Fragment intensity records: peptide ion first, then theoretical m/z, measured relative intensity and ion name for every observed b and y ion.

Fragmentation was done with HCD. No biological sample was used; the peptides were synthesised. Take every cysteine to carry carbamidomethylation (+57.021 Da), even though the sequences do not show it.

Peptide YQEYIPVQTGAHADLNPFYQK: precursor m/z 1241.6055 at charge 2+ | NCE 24
893.440	100.0 b(7)
1785.892	100.0 y(16)
584.235	53.9 b(4)
697.319	53.9 b(5)
421.172	30.8 b(3)
682.356	30.8 y(5)
1232.606	30.8 y(10)
292.129	23.1 b(2)
438.235	15.4 y(3)
909.483	15.4 y(7)
949.992	15.4 y(17)++
1360.664	15.4 y(12)
1461.712	15.4 y(13)
1800.855	15.4 b(16)
796.399	7.7 y(6)
1024.510	7.7 y(8)
1031.523	7.7 y(18)++
1095.547	7.7 y(9)
1104.523	7.7 b(19)++
1573.728	7.7 b(14)
1589.771	7.7 y(14)

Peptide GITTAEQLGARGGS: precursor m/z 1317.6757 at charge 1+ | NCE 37
745.395	100.0 y(8)
504.252	51.0 y(6)
171.113	46.0 b(2)
617.337	44.0 y(7)
444.245	39.0 b(5)
573.288	39.0 b(6)
272.160	37.0 b(3)
1046.522	37.0 y(11)
701.346	35.0 b(7)
376.194	34.0 y(4)
1098.590	34.0 b(11)
945.475	30.0 y(10)
874.438	21.0 y(9)
1212.633	20.0 b(13)
447.231	18.0 y(5)
373.208	17.0 b(4)

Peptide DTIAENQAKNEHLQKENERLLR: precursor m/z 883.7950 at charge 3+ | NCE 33
1160.609	100.0 y(19)++
1060.570	79.0 y(17)++
939.519	72.0 y(15)++
1125.091	68.0 y(18)++
904.000	55.0 y(14)++
839.953	51.0 y(13)++
217.082	44.0 b(2)
1003.548	36.0 y(16)++
175.119	34.0 y(1)
330.166	33.0 b(3)
718.410	32.0 y(11)++
401.203	27.0 b(4)
782.931	14.0 y(12)++
649.881	13.0 y(10)++
593.339	11.0 y(9)++
1217.151	11.0 y(20)++
557.388	10.0 y(4)
529.309	8.0 y(8)++
800.474	8.0 y(6)
530.246	7.0 b(5)
279.198	6.0 y(4)++
400.741	6.0 y(6)++
401.287	6.0 y(3)
465.262	6.0 y(7)++
288.203	4.0 y(2)
772.347	4.0 b(7)
929.516	3.0 y(7)
1185.670	3.0 y(9)
644.289	2.0 b(6)
676.315	2.0 b(12)++
1214.565	2.0 b(11)

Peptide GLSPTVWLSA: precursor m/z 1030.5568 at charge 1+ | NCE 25
854.477	100.0 b(8)
741.393	79.0 b(7)
555.314	61.0 b(6)
773.419	50.0 y(7)
941.509	45.0 b(9)
476.250	18.0 y(4)
860.451	12.0 y(8)
456.245	9.0 b(5)
355.198	6.0 b(4)
575.319	6.0 y(5)
258.145	5.0 b(3)